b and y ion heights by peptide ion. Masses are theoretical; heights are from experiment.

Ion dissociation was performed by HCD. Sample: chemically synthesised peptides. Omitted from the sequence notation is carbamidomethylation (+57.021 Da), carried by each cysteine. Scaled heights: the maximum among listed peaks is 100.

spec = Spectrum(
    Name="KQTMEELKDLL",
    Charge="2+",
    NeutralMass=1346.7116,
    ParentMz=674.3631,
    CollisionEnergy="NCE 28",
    data={552.274: (100, "b9²⁺"), 608.816: (93, "b10²⁺"), 860.418: (43, "b7"), 488.308: (21, "y4"), 1091.565: (21, "y9"), 245.186: (14, "y2"), 257.161: (14, "b2"), 747.334: (14, "b6"), 988.513: (14, "b8"), 990.518: (14, "y8"), 1103.540: (14, "b9"), 132.102: (7, "y1"), 358.208: (7, "b3"), 489.249: (7, "b4"), 601.392: (7, "y5"), 1219.624: (7, "y10")}
)

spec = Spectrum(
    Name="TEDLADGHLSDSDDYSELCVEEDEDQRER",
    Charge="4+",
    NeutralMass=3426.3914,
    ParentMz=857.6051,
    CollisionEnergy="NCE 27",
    data={1066.441: (100, "y27³⁺"), 231.098: (57, "b2"), 346.124: (44, "b3"), 897.384: (43, "y14²⁺"), 990.404: (37, "y25³⁺"), 789.347: (26, "y12²⁺"), 732.805: (23, "y11²⁺"), 853.868: (22, "y13²⁺"), 1238.488: (20, "y20²⁺"), 1028.099: (19, "y26³⁺"), 966.725: (17, "y24³⁺"), 978.916: (17, "y15²⁺"), 294.664: (14, "y4²⁺"), 928.383: (12, "y23³⁺"), 1036.429: (12, "y16²⁺"), 1137.459: (10, "y18²⁺"), 1295.030: (10, "y21²⁺"), 416.699: (9, "y6²⁺"), 652.789: (9, "y10²⁺"), 1109.455: (8, "y28³⁺"), 603.255: (7, "y9²⁺"), 459.209: (6, "b4"), 736.295: (6, "b14²⁺"), 1194.972: (6, "y19²⁺"), 538.734: (4, "y8²⁺"), 588.321: (4, "y4"), 909.375: (4, "y22³⁺"), 1093.943: (4, "y17²⁺"), 1471.582: (4, "b14"), 175.119: (3, "y1"), 530.246: (3, "b5"), 839.353: (3, "b8"), 420.180: (2, "b8²⁺"), 474.212: (2, "y7²⁺"), 577.752: (2, "b11²⁺"), 817.826: (2, "b15²⁺"), 952.437: (2, "b9"), 1154.496: (2, "b11"), 645.273: (1, "b6"), 832.391: (1, "y6"), 1392.070: (1, "y23²⁺"), 1449.584: (1, "y24²⁺")}
)

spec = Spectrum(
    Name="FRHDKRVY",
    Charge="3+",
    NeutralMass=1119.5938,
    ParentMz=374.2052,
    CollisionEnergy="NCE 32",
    data={565.346: (100, "y4"), 556.263: (58, "b4"), 304.177: (57, "b2"), 437.251: (52, "y3"), 680.373: (46, "y5"), 420.733: (37, "b6²⁺"), 487.270: (29, "y7²⁺"), 182.081: (27, "y1"), 221.121: (26, "b3²⁺"), 441.236: (23, "b3"), 278.635: (21, "b4²⁺"), 409.219: (21, "y6²⁺"), 281.150: (12, "y2"), 340.690: (11, "y5²⁺"), 342.682: (11, "b5²⁺"), 283.176: (7, "y4²⁺"), 684.358: (7, "b5"), 817.432: (5, "y6")}
)

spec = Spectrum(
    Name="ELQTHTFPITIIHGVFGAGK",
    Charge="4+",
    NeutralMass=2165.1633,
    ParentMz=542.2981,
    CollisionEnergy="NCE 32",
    data={550.317: (100, "y11²⁺"), 655.385: (74, "y13²⁺"), 635.351: (67, "y7"), 772.410: (64, "y8"), 386.709: (49, "y8²⁺"), 437.259: (46, "y13³⁺"), 443.251: (36, "y9²⁺"), 885.494: (34, "y9"), 606.859: (25, "y12²⁺"), 479.261: (21, "y5"), 1099.626: (18, "y11"), 204.134: (16, "y2"), 147.113: (13, "y1"), 499.793: (11, "y10²⁺"), 332.193: (10, "y4"), 599.333: (10, "y17³⁺"), 998.578: (9, "y10"), 728.919: (8, "y14²⁺"), 578.330: (7, "y6"), 565.651: (6, "y16³⁺"), 779.443: (6, "y15²⁺"), 243.134: (5, "b2"), 275.171: (5, "y3"), 710.347: (5, "b6"), 857.415: (4, "b7"), 642.019: (3, "y18³⁺"), 511.280: (2, "b13³⁺"), 609.299: (2, "b5"), 679.714: (2, "y19³⁺"), 847.972: (2, "y16²⁺"), 1309.763: (2, "y13"), 477.738: (1, "b8²⁺"), 898.496: (1, "y17²⁺")}
)

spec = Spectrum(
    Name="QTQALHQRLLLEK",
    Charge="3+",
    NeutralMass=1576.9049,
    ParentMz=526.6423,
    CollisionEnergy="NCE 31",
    data={518.817: (100, "y8²⁺"), 610.877: (89, "y10²⁺"), 674.907: (60, "y11²⁺"), 147.113: (58, "y1"), 575.359: (57, "y9²⁺"), 725.430: (32, "y12²⁺"), 450.287: (23, "y7²⁺"), 276.155: (20, "y2"), 716.407: (20, "b12²⁺"), 230.114: (13, "b2"), 389.239: (12, "y3"), 899.567: (10, "y7"), 1036.626: (5, "y8"), 386.258: (2, "y6²⁺"), 538.802: (2, "b9²⁺"), 615.408: (2, "y5"), 771.509: (2, "y6"), 482.260: (1, "b8²⁺"), 595.344: (1, "b10²⁺")}
)

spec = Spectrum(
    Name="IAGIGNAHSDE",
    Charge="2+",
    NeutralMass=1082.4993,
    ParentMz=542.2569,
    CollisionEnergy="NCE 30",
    data={899.385: (100, "y9"), 729.280: (87, "y7"), 970.422: (55, "y10"), 185.128: (53, "b2"), 242.150: (48, "b3"), 487.178: (24, "y4"), 842.364: (11, "y8"), 558.215: (9, "y5"), 450.196: (6, "y9²⁺"), 672.258: (6, "y6"), 485.715: (5, "y10²⁺"), 263.087: (4, "y2"), 421.686: (4, "y8²⁺")}
)

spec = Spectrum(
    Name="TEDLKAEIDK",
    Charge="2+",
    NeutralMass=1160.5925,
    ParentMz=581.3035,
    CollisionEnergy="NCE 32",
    data={346.124: (100, "b3"), 931.509: (81, "y8"), 231.098: (72, "b2"), 575.304: (70, "y5"), 466.258: (55, "y8²⁺"), 703.398: (55, "y6"), 147.113: (52, "y1"), 262.140: (52, "y2"), 816.483: (32, "y7"), 530.780: (28, "y9²⁺"), 375.224: (23, "y3"), 408.745: (23, "y7²⁺"), 787.383: (21, "b7"), 504.266: (16, "y4"), 459.209: (15, "b4"), 1015.494: (13, "b9"), 658.341: (12, "b6"), 900.467: (9, "b8"), 1060.552: (7, "y9"), 352.203: (6, "y6²⁺"), 587.304: (5, "b5"), 508.251: (2, "b9²⁺")}
)

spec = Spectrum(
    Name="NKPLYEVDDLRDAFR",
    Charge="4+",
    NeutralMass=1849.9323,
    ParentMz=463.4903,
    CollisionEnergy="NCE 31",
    data={389.222: (100, "y6²⁺"), 553.783: (96, "y9²⁺"), 504.249: (74, "y8²⁺"), 618.304: (74, "y10²⁺"), 446.735: (34, "y7²⁺"), 453.282: (33, "b4"), 175.119: (16, "y1"), 616.345: (15, "b5"), 699.836: (15, "y11²⁺"), 393.224: (13, "y3"), 745.388: (9, "b6"), 243.145: (7, "b2"), 508.251: (7, "y4"), 756.378: (4, "y12²⁺"), 322.187: (2, "y2"), 332.680: (2, "y5²⁺"), 536.939: (2, "y13³⁺"), 579.637: (2, "y14³⁺"), 804.904: (2, "y13²⁺"), 340.198: (1, "b3"), 373.198: (1, "b6²⁺")}
)